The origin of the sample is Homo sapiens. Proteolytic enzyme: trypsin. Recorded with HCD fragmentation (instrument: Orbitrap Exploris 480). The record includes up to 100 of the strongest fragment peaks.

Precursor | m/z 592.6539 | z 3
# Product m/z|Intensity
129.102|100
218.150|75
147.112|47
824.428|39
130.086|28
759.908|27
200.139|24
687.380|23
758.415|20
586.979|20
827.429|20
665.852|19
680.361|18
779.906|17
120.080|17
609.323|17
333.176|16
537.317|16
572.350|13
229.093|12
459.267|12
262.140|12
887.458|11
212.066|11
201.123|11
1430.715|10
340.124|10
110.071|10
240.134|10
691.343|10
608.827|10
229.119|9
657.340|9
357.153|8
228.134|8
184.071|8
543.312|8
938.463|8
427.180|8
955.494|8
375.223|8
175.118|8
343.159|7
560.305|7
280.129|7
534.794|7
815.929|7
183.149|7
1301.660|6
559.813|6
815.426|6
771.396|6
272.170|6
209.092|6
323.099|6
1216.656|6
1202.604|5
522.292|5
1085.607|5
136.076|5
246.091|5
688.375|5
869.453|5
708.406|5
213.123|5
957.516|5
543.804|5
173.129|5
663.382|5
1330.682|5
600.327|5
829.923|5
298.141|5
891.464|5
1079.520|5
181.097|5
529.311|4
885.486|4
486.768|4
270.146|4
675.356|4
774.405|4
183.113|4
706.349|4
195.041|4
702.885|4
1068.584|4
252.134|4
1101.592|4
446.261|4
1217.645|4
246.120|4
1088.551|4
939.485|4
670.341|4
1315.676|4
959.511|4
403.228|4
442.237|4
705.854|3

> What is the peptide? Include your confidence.
KENFRPISLMNIDAK
Confidence in the match: almost certain, 99%

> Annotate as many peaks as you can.
y1-H2O at 129.10, y2 at 218.15, y1 at 147.11, y14^2 at 824.43, y1-NH3 at 130.09, y13^2 at 759.91, y2-H2O at 200.14, precursor-NH3^3 at 586.98, b11^2 at 665.85, b13^2 at 779.91, Imm-F at 120.08, y3 at 333.18, y2-NH3 at 201.12, b2-H2O at 240.13, y6 at 691.34, b10^2 at 608.83, internal-ID at 229.12, b5-H2O at 657.34, internal-NI at 228.13, b9^2 at 543.31, b8-NH3 at 955.49, internal-NID at 343.16, y5 at 560.31, b9-NH3^2 at 534.79, b14^2 13C at 815.93, b14^2 at 815.43, b13-NH3^2 at 771.40, b10 at 1216.66, b9 at 1085.61, internal-MN at 246.09, b11 at 1330.68, y8 at 891.46, b7 at 885.49, b8^2 at 486.77, b5 at 675.36, y12^2 at 702.89, b9-NH3 at 1068.58, y10 at 1101.59, y4 at 446.26

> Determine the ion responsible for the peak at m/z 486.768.
m/z 486.768 corresponds to b8^2, i.e. the first 8 residues (KENFRPIS), charge 2+.